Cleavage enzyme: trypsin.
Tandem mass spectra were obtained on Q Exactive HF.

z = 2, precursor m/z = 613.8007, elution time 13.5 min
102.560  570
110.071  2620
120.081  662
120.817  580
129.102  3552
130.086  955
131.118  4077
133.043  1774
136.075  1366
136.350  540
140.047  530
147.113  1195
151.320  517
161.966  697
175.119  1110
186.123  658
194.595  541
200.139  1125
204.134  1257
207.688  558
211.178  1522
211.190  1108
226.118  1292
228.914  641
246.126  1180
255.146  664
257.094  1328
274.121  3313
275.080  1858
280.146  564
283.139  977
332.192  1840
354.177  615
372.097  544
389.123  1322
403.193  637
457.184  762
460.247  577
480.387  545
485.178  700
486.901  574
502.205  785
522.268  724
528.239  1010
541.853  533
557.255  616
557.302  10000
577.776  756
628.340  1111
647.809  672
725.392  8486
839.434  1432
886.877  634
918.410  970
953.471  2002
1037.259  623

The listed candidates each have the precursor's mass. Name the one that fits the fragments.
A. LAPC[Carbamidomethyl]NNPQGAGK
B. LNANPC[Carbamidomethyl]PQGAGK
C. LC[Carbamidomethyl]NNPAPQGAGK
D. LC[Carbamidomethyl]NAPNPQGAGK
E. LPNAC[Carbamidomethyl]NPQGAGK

Selected: C, LC[Carbamidomethyl]NNPAPQGAGK.

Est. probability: 0.99
Assignments:
129.102: y(1)-H2O
130.086: y(1)-NH3
133.043: imm(C(cam))
147.113: y(1)
186.123: y(2)-H2O
204.134: y(2)
226.118: internal-PQ
246.126: a(2)
274.121: b(2)
275.080: internal-C[Carbamidomethyl]N
283.139: internal-NPA
332.192: y(4)
354.177: internal-APQG
389.123: internal-C[Carbamidomethyl]NN
460.247: y(5)
485.178: b(4)-NH3
502.205: b(4)
522.268: internal-PAPQGA
557.255: y(11)++
557.302: y(6)
628.340: y(7)
725.392: y(8)
839.434: y(9)
953.471: y(10)